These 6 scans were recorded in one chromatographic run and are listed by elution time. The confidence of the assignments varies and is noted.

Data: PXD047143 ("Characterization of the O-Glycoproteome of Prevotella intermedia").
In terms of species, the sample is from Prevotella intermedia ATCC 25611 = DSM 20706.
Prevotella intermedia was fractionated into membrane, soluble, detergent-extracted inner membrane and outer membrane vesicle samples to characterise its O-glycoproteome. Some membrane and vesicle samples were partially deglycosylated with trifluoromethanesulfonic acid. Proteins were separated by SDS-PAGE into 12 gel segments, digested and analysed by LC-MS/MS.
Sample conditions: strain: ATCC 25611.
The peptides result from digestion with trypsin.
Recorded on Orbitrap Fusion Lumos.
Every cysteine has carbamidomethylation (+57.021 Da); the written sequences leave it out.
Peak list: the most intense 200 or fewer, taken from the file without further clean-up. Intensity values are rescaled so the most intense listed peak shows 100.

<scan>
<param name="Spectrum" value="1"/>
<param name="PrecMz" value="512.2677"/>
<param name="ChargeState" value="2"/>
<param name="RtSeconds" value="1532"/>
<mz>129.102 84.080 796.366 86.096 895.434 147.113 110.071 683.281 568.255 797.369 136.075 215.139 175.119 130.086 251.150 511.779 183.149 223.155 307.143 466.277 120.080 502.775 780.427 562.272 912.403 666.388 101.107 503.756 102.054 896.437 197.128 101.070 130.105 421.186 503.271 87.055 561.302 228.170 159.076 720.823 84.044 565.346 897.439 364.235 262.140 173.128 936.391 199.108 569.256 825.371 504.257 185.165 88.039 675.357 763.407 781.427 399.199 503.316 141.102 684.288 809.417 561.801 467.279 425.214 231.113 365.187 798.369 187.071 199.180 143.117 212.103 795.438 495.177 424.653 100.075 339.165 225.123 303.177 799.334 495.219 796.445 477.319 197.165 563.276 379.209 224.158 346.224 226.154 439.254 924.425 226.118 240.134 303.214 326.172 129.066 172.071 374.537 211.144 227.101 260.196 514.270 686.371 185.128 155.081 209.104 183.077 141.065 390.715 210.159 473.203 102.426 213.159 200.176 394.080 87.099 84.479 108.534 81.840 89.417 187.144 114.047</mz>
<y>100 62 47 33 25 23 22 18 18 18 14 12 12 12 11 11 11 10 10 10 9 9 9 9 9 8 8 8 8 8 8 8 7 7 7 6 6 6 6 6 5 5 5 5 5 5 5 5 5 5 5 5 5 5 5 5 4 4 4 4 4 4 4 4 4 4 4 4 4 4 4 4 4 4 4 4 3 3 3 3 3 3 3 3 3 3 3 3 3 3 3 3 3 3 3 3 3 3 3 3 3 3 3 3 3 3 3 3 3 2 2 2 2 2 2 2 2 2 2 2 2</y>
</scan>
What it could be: {"KVLDFNCK": "99%"}
Modifications: only the fixed ones | Formula: C45H74N12O13S | Precursor error: -1.0 ppm | Order not fixed by the main ion series: none
Interpreted peaks: imm K-NH3 84.080, imm L/I 86.096, imm N 87.055, imm L/I 13C 87.099, imm D 88.039, a1 101.107, imm F 120.080, y1-H2O 129.102, y1-NH3 130.086, y1-H2O 13C 130.105, y1 147.113, a2 200.176, b2-H2O 210.159, b2-NH3 211.144, b2 228.170, y2 307.143, y3 421.186, b4-NH3 439.254, p-NH3^2 503.756, p-NH3^2 13C 504.257, y4 568.255, y4 13C 569.256, y5 683.281, y5 13C 684.288, y6 796.366, y6 13C 797.369, y6 13C2 798.369, y7 895.434, y7 13C 896.437, y7 13C2 897.439
Looks chimeric with: HIIIDGNEQLHDK/3 at m/z 511.27, with b2 251.150, y2 262.140, b3 364.235, y3 399.199, b4 477.319, b7 763.407

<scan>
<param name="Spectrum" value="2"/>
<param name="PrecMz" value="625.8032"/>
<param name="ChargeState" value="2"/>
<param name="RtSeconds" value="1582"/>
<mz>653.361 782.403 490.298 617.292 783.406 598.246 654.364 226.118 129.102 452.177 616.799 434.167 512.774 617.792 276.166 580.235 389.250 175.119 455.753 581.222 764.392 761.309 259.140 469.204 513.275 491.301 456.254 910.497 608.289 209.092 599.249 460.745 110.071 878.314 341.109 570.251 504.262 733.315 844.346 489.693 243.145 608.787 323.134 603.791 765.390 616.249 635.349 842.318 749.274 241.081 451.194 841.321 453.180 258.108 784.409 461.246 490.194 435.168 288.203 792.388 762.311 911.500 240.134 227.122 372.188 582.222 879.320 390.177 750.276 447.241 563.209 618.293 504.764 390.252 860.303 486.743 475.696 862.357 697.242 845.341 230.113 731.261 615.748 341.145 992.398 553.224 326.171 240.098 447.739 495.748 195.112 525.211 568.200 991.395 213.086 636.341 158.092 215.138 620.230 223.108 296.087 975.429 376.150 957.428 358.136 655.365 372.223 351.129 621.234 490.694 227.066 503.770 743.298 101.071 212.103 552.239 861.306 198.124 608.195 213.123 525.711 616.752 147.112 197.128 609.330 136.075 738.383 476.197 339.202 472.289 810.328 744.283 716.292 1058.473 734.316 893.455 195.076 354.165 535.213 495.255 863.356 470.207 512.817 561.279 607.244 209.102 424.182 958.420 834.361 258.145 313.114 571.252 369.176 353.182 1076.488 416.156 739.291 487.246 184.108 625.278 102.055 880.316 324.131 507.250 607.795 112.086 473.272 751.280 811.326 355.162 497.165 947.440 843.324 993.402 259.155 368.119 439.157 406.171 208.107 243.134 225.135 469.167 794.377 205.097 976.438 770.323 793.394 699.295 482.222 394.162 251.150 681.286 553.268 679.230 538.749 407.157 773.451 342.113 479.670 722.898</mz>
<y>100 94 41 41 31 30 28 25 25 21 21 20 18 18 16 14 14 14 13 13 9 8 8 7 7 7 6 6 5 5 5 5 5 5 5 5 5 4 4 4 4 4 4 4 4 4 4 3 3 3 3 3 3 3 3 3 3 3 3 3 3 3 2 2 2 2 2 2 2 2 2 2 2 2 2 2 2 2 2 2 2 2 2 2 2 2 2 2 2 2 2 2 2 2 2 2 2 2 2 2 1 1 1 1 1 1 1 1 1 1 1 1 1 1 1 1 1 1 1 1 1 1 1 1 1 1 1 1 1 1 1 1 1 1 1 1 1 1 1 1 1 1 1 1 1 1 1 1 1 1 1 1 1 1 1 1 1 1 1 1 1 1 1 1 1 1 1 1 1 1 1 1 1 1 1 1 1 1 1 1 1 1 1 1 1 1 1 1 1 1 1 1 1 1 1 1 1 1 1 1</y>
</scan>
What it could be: {"QPDAEGYTTIR": "75%"}
Interpreted peaks: a1 101.071, imm E 102.055, imm R-NH3 112.086, imm Y 136.075, y1-NH3 158.092, y1 175.119, internal TI-H2O 197.128, a2 198.124, b2-H2O 208.107, b2-NH3 209.092, internal PD 213.086, internal TI 215.138, b2 226.118, b2 13C 227.122, y2 288.203, b3-H2O 323.134, b3 341.145, y3-NH3 372.223, y3 389.250, y3 13C 390.252, y4-H2O 472.289, y4-NH3 473.272, y4 490.298, y4 13C 491.301, a6 570.251, a6 13C 571.252, b6-H2O 580.235, b6-NH3 581.222, b6-NH3 13C 582.222, b6 598.246, b6 13C 599.249, p-H2O^2 616.799, p-NH3^2 617.292, p-NH3^2 13C 617.792, p-NH3^2 13C2 618.293, y5-H2O 635.349, y5 653.361, y5 13C 654.364, y5 13C2 655.365, a7 733.315, a7 13C 734.316, b7-H2O 743.298, b7-NH3 744.283, b7 761.309, b7 13C 762.311, a8 834.361, b8-H2O 844.346, b8 862.357, b8 13C 863.356, b10-H2O 1058.473, b10 1076.488
Looks chimeric with: QEIEEDDHAY/2 at m/z 624.75, with b2 258.108, y3 390.177, y5 620.230, y6 749.274, y7 878.314, y8 991.395

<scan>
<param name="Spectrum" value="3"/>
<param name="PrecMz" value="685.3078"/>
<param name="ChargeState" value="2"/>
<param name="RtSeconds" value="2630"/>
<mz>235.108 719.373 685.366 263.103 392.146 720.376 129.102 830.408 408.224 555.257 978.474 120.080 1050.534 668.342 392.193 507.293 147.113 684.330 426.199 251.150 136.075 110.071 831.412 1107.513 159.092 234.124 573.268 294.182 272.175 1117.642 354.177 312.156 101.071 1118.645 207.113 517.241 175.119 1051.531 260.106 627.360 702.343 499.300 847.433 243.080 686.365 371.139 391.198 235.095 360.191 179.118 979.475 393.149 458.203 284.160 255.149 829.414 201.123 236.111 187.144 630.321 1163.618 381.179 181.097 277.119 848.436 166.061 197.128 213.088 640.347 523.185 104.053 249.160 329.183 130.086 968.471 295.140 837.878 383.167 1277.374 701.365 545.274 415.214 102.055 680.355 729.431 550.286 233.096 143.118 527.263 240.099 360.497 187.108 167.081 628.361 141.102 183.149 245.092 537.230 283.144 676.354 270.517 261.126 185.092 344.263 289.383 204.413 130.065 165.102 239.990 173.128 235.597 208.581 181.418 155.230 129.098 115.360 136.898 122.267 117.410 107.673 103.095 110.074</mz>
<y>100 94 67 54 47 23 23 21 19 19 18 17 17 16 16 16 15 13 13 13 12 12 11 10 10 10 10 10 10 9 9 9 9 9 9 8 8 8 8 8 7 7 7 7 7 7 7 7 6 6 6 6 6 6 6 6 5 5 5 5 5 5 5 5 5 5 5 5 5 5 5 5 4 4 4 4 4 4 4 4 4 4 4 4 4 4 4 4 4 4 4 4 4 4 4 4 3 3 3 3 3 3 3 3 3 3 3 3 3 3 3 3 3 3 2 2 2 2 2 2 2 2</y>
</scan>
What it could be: {"DFEMQPDVNFK": "99%"}
Modifications: none | Formula: C61H88N14O20S | Precursor error: -0.7 ppm | Order not fixed by the main ion series: D1-F2, P6-D7
Interpreted peaks: imm Q 101.071, imm E 102.055, imm M 104.053, imm F 120.080, y1-H2O 129.102, y1-NH3 130.086, y1 147.113, internal PD-CO 185.092, internal PD 213.088, a2 235.108, a2 13C 236.111, b2-H2O 245.092, internal MQ 260.106, b2 263.103, internal FE 277.119, y2 294.182, internal PDV 312.156, y6^2 360.191, y3-NH3 391.198, b3 392.146, b3 13C 393.149, y3 408.224, y7-H2O^2 415.214, internal PDVN 426.199, y4 507.293, b4 523.185, internal PDVNF 573.268, y6-H2O 701.365, y6-NH3 702.343, y6 719.373, y6 13C 720.376, y7-H2O 829.414, y7-NH3 830.408, y7-NH3 13C 831.412, y7 847.433, y7 13C 848.436, y8 978.474, y8 13C 979.475, y9 1107.513

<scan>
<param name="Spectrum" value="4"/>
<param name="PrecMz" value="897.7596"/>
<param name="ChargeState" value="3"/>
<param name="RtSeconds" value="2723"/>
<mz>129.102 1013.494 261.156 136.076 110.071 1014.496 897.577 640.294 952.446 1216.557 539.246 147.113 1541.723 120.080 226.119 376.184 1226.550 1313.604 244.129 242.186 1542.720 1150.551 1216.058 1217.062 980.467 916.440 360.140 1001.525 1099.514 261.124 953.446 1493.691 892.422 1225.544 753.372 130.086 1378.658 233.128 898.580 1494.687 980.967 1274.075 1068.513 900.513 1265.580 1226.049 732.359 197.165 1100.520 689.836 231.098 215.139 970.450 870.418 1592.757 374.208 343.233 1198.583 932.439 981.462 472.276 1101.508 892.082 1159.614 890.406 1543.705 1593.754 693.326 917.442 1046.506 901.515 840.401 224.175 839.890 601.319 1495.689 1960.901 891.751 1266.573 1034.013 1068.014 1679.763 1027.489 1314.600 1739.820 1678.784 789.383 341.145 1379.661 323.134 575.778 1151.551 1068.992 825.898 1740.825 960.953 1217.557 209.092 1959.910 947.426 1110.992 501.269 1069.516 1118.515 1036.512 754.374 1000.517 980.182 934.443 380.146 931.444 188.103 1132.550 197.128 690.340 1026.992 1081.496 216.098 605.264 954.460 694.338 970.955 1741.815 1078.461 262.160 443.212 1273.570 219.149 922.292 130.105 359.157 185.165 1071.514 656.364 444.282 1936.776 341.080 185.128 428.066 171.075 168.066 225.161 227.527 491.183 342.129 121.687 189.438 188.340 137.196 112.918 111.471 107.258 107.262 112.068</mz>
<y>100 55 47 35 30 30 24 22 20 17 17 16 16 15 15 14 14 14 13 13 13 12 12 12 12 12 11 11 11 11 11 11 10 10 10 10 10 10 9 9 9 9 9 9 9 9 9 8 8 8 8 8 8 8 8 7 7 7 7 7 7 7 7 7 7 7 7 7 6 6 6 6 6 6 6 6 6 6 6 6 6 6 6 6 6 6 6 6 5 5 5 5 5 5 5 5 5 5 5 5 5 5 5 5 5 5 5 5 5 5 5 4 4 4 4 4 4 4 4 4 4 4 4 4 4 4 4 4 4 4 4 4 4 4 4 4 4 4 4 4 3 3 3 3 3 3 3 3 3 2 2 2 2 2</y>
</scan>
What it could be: {"KLTEEMGYFVDLDHPYITYDNK": "99%"}
Modifications: none | Formula: C123H179N27O39S | Precursor error: -0.2 ppm | From protein: Isoleucine--tRNA ligase (ileS, A0A2D3L9S9) | Order not fixed by the main ion series: K1-L2
Interpreted peaks: imm H 110.071, imm F 120.080, y1-H2O 129.102, y1-NH3 130.086, y1-H2O 13C 130.105, imm Y 136.076, y1 147.113, internal LT-H2O 197.128, internal LT 215.139, b2-H2O 224.175, b2-NH3 225.161, internal TE 231.098, b2 242.186, y2-NH3 244.129, y4-H2O^2 261.124, y2 261.156, y2 13C 262.160, internal TEE-H2O 342.129, b3 343.233, y3-NH3 359.157, internal TEE 360.140, internal PYI 374.208, y3 376.184, internal TYD 380.146, internal VDLD 443.212, a4 444.282, b4 472.276, internal TEEM 491.183, y4 539.246, y9^2 575.778, b5 601.319, y5 640.294, y11^2 689.836, y11^2 13C 690.340, b6 732.359, y6 753.372, y6 13C 754.374, b7 789.383, b14^2 839.890, y14^2 870.418, p-H2O^3 891.751, p-H2O^3 13C 892.082, p-H2O^3 13C2 892.422, y7 916.440, y7 13C 917.442, b8-H2O 934.443, b8 952.446, b8 13C 953.446, b16-H2O^2 960.953, y16^2 980.467, y16^2 13C 980.967, y16^2 13C2 981.462, y8 1013.494, y8 13C 1014.496, b18-H2O^2 1068.014, b18-NH3^2 1068.513, a9 1071.514, b9-H2O 1081.496, b9 1099.514, b9 13C 1100.520, y9-H2O 1132.550, y9 1150.551, y9 13C 1151.551, b10 1198.583, b20^2 1216.058, b20^2 13C 1216.557, b20^2 13C2 1217.062, b20^2 13C3 1217.557, y20^2 1225.544, y20^2 13C 1226.049, y20^2 13C2 1226.550, y10 1265.580, y10 13C 1266.573, y21-NH3^2 1273.570, y21-NH3^2 13C 1274.075, b11 1313.604, b11 13C 1314.600, y11 1378.658, y11 13C 1379.661, y12 1493.691, y12 13C 1494.687, y12 13C2 1495.689, b13 1541.723, b13 13C 1542.720, y13 1592.757, y13 13C 1593.754, b14 1678.784, y14 1739.820, y14 13C 1740.825, y14 13C2 1741.815, y16 1959.910, y16 13C 1960.901

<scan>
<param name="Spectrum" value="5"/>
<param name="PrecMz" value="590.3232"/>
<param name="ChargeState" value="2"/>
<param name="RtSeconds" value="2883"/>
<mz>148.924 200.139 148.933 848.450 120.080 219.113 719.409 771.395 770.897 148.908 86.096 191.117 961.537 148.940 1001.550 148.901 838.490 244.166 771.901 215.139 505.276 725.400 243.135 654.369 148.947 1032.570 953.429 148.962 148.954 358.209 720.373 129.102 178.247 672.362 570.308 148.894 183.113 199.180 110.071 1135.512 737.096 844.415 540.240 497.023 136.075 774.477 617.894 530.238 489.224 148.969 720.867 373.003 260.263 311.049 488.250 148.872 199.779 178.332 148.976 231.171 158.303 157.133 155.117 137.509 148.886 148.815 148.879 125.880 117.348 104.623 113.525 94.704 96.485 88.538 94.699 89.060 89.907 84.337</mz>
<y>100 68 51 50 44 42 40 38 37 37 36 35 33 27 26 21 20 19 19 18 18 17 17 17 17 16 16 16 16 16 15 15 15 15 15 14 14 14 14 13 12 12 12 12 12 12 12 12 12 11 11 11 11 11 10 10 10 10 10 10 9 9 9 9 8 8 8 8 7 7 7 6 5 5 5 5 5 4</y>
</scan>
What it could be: {"FALETIFNPK": "99%"}
Modifications: none | Formula: C57H86N12O15 | Precursor error: -1.5 ppm | Order not fixed by the main ion series: T5-I6, P9-K10
Interpreted peaks: imm L/I 86.096, imm F 120.080, y1-H2O 129.102, a2 191.117, b2 219.113, y2 244.166, y3 358.209, y4-NH3 488.250, y4 505.276, y6 719.409, y7 848.450, y8 961.537, y9 1032.570
Looks chimeric with: NITTAEHYLAGIHATR/3 at m/z 589.98, with y6 654.369, y7 725.400, y8 838.490, y9 1001.550

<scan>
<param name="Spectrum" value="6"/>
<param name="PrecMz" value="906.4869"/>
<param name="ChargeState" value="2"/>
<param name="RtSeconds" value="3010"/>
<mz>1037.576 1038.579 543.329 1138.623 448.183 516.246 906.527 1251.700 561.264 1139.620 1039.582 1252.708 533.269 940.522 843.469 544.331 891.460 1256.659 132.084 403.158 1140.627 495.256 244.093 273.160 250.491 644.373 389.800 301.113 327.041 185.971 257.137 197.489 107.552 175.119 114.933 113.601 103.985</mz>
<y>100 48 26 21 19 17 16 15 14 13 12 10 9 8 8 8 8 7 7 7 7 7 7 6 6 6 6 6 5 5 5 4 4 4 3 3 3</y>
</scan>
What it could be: {"FGENILTPPAQTPLWK": "99%"}
Modifications: none | Formula: C86H130N20O23 | Precursor error: -1.4 ppm | Order not fixed by the main ion series: F1-N4, A10-Q11, P13-K16
Interpreted peaks: internal EN 244.093, internal GEN 301.113, b4 448.183, internal PPAQT 495.256, a5 533.269, y4 543.329, y4 13C 544.331, b5 561.264, y5 644.373, y7 843.469, y8 940.522, y9 1037.576, y9 13C 1038.579, y9 13C2 1039.582, y10 1138.623, y10 13C 1139.620, y10 13C2 1140.627, y11 1251.700, y11 13C 1252.708